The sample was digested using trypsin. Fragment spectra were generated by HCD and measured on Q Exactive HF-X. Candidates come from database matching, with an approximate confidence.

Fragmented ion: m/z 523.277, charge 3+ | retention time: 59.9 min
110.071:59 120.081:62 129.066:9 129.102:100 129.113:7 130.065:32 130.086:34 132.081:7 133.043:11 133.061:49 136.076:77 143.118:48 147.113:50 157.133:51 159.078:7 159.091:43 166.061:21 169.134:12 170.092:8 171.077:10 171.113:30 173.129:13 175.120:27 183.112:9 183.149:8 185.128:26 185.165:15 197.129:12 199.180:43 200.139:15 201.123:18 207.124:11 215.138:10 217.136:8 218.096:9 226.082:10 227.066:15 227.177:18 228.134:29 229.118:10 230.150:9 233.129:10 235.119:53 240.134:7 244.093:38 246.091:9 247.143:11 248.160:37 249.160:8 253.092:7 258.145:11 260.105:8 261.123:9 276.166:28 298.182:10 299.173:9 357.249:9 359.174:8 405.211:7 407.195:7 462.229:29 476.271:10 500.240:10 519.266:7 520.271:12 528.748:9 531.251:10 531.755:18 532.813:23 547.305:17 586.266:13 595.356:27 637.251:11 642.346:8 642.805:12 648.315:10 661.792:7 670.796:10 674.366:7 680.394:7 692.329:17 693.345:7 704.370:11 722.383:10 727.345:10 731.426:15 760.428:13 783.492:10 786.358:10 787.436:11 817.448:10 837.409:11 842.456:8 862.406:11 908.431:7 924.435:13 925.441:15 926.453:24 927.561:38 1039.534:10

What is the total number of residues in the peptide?
Residue count: 14.

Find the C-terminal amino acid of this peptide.
Lysine, K.

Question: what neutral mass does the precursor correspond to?
Multiplying (m/z − 1.00728) by 3 gives a neutral mass of 1566.809 Da.

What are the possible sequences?
- DQYPHPVAIALDTK (prob. 0.99)

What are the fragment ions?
[(110.071, "imm(H)"), (129.102, "y1-H2O+"), (130.086, "y1-NH3+"), (136.076, "imm(Y)"), (147.113, "y1+"), (226.082, "b2-H2O+"), (227.066, "b2-NH3+"), (230.150, "y2-H2O+"), (244.093, "b2+"), (248.160, "y2+"), (476.271, "y4+"), (532.813, "y10++"), (547.305, "y5+"), (731.426, "y7+"), (908.431, "b8+"), (927.561, "y9+")]

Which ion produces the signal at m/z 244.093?
The peak at m/z 244.093 comes from b2+, that is, the first 2 residues (DQ), charge 1+.